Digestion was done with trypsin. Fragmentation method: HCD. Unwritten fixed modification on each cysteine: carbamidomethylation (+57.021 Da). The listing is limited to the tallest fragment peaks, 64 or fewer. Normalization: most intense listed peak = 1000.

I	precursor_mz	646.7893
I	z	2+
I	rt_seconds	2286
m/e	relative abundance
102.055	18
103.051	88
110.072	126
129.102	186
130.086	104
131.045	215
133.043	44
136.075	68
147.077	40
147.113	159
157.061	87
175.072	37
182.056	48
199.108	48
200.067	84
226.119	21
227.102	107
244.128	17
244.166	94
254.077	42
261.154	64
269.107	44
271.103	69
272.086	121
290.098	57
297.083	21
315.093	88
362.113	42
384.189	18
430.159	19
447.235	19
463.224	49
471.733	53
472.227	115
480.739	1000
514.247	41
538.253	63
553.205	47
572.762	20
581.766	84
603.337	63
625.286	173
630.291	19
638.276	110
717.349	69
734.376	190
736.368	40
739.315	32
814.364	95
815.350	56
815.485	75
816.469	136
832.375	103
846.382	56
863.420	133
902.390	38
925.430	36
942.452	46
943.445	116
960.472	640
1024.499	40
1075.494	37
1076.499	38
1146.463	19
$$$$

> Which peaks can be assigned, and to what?
147.113 y1 +K, 261.154 y2 +N, 447.235 y3 +W, 603.337 y4 +R, 734.376 y5 +M, 863.420 y6 +E, 960.472 y7 +P, 480.739 y7^2+, 1075.494 y8 +D, 538.253 y8^2+, 581.766 y9^2+ +S, 131.045 b1 +(carb)-S, 430.159 b4 +SDP, 1146.463 b9, 129.102 y1-H2O, 130.086 y1-NH3, 244.128 y2-NH3, 717.349 y5-NH3, 942.452 y7-H2O, 943.445 y7-NH3, 471.733 y7-H2O^2+, 472.227 y7-NH3^2+, 572.762 y9-H2O^2+, 200.067 b2-H2O, 315.093 b3-H2O, 103.051 a1, 638.276 p-NH3^2+, 199.108 internal PE-CO, 227.102 internal PE, 514.247 internal PEMR, 814.364 internal PEMRWN, 102.055 E immonium, 1076.499 y8 iso1

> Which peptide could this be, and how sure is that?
{"(carb)-SSDPEMRWNK": "very strong"}

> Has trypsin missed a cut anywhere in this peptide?
1; cleavage was missed after R7.

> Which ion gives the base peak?
The ion y7^2+ gives the peak at m/z 480.739; it corresponds to the last 7 residues (PEMRWNK), charge 2+.